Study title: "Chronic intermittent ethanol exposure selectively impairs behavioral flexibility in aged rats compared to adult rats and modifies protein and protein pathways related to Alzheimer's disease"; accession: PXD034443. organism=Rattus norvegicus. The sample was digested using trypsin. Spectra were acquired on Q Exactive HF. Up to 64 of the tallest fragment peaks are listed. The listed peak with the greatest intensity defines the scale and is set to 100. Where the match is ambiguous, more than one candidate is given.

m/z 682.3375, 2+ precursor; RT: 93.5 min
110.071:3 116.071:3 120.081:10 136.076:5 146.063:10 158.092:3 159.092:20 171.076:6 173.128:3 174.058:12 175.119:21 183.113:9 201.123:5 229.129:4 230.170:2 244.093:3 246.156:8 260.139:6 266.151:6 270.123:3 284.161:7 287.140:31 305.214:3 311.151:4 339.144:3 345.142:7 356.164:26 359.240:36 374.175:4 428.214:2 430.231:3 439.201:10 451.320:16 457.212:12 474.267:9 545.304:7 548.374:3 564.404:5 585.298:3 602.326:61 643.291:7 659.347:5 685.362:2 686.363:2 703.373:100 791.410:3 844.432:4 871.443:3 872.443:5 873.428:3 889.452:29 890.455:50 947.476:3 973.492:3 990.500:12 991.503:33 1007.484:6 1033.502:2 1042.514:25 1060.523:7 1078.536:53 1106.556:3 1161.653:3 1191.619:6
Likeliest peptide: (ac)-MLSTWTGADIAR, 0.99
Mods: acetylation on the N-terminus
Matched intensity: 59%
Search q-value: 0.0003
Protein match: Transporter (Slc6a1, A0ABK0LHN7)
Taxon: Rattus norvegicus
Measured neutral mass: 1362.660 Da
Peak identities: y7 at 703.373, y6 at 602.326, y3 at 359.240, b2 at 287.140, y8 at 889.452, b3-H2O at 356.164, y1 at 175.119, imm(W) at 159.092, b4-H2O at 457.212, b1 at 174.058, y9 at 990.500, a1 at 146.063, y4 at 474.267, int(LS-H2O) at 183.113, y2 at 246.156, y5 at 545.304, int(TGAD) at 345.142, b5-H2O at 643.291, int(LS) at 201.123, b3 at 374.175, y2-NH3 at 229.129, int(LS-CO) at 173.128, y1-NH3 at 158.092, int(GAD) at 244.093, y8-H2O at 871.443, y6-NH3 at 585.298, y7-H2O at 685.362